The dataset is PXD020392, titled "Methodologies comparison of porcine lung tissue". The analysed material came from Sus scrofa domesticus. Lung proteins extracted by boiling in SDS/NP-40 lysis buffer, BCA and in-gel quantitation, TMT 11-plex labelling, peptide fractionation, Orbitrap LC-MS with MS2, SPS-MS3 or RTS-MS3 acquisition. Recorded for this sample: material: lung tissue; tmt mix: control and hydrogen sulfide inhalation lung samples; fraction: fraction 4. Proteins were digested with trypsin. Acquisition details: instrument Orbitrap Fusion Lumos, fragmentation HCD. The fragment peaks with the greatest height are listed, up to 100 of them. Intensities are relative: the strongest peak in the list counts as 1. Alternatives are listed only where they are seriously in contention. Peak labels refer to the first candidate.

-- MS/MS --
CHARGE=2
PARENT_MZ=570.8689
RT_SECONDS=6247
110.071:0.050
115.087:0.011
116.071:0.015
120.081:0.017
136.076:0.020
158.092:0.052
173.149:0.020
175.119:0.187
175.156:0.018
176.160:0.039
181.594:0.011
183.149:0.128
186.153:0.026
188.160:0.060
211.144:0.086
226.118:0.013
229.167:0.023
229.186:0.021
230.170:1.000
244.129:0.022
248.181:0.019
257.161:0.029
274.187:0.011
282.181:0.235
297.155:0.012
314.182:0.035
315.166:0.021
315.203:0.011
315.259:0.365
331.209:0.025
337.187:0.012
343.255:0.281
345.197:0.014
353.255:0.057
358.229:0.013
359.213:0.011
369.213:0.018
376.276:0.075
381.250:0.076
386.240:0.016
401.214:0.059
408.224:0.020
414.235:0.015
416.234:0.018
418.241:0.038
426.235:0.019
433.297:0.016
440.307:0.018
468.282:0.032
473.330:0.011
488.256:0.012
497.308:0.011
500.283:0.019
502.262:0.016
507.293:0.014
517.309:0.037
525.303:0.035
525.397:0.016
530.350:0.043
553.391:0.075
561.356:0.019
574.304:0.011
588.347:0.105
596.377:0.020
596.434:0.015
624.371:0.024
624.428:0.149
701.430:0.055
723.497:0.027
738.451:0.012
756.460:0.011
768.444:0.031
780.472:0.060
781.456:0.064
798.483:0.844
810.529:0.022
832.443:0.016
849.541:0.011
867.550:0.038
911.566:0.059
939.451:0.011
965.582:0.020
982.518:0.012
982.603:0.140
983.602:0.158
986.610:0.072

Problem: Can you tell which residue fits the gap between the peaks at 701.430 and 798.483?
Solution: The spacing comes out at 97.053. That corresponds to proline (P), residue mass 97.053.

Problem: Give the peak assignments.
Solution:
175.119,y(1) +R
274.187,y(2) +V
331.209,y(3) +G
418.241,y(4) +S
517.309,y(5) +V
588.347,y(6) +A
701.430,y(7) +I
798.483,y(8) +P
343.255,b(1) +(+229.16)-I
440.307,b(2) +P
553.391,b(3) +I
624.428,b(4) +A
723.497,b(5) +V
810.529,b(6) +S
867.550,b(7) +G
158.092,y(1)-17
257.161,y(2)-17
314.182,y(3)-17
401.214,y(4)-17
500.283,y(5)-17
780.472,y(8)-18
781.456,y(8)-17
849.541,b(7)-18
315.259,a(1)
525.397,a(3)
596.434,a(4)
183.149,PI-28 internal
211.144,PI internal
226.118,VSG-18 internal
244.129,VSG internal
282.181,PIA internal
315.166,AVSG internal
381.250,PIAV internal
468.282,PIAVS internal
525.303,PIAVSG internal
230.170,tag ion

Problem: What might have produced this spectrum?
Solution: (+229.16)-IPIAVSGVR
Assignment confidence: 0.99
Other possibilities: none close

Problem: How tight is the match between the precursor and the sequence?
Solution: Taking 570.8687 as the calculated m/z, the error equals +0.3 ppm.